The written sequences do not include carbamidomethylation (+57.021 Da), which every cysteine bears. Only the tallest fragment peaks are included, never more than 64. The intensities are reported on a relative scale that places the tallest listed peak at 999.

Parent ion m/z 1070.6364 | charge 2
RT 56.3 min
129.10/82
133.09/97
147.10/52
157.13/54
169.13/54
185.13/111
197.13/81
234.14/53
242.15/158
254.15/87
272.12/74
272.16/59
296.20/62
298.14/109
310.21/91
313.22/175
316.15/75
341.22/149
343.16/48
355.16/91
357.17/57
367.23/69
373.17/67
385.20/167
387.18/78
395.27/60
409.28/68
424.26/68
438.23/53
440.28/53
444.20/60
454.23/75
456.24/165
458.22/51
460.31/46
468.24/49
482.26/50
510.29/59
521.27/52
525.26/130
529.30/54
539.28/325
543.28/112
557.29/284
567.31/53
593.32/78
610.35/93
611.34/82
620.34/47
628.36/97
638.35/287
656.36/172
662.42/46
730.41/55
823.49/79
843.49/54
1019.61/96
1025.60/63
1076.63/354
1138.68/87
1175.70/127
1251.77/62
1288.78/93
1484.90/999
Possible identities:
1. ALGVDTVPVLVGPVSYLLLSK 99%
Modifications: none | Theoretical neutral mass: 2139.2555 Da | Error: +1.3 ppm | Bonds covered: 13 of 20 | Order not shown by the fragments: A1-L2, P8-V9, P13-V14, S15-L17, S20-K21
Annotation: 129.10 y1-H2O+, 157.13 a2+, 169.13 int VP-CO, 185.13 b2+, 197.13 int VP, 234.14 y2+, 242.15 b3+, 254.15 int VGP, 272.12 int GVD, 296.20 int VPV, 298.14 int VDT-H2O, 310.21 int PVL, 313.22 a4+, 316.15 int VDT, 341.22 b4+, 367.23 int LVGP, 373.17 int GVDT, 385.20 int LGVD, 409.28 int VPVL, 438.23 b5-H2O+, 456.24 b5+, 460.31 y4+, 529.30 a6+, 539.28 b6-H2O+, 557.29 b6+, 628.36 a7+, 638.35 b7-H2O+, 656.36 b7+, 823.49 y7+, 1019.61 y9+, 1076.63 y10+, 1175.70 y11+, 1288.78 y12+, 1484.90 y14+

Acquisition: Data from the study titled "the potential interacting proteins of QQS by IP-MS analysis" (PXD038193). Species sampled: Arabidopsis thaliana. Sample details: material: anthers; time: flower stage 12-15; genotype: QQS overexpression (35S:QQS-Flag); extract: anti-FLAG immunoprecipitation. Cleaved with trypsin. Spectra were recorded on LTQ using HCD fragmentation.